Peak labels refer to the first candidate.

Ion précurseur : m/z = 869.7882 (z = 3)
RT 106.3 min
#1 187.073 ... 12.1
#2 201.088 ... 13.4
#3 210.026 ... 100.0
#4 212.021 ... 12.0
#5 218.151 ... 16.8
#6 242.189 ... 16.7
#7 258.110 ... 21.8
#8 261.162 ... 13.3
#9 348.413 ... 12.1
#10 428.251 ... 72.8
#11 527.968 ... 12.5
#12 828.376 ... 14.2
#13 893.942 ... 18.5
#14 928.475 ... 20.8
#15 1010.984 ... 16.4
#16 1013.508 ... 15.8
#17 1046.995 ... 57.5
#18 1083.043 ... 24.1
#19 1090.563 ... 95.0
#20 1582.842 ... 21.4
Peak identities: y2 +AK at 218.151, y18 at 1582.842, y20²⁺ +SW at 928.475, y22²⁺ +AV at 1013.508, y24²⁺ +PG at 1090.563, b2 +LK at 242.189, b4 +AD at 428.251, int. AD at 187.073
Leading candidate: LKADPGAVSWGGGSAGGTDHITAGLIAK - 0.60

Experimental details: Digest: trypsin. The data come from Q Exactive.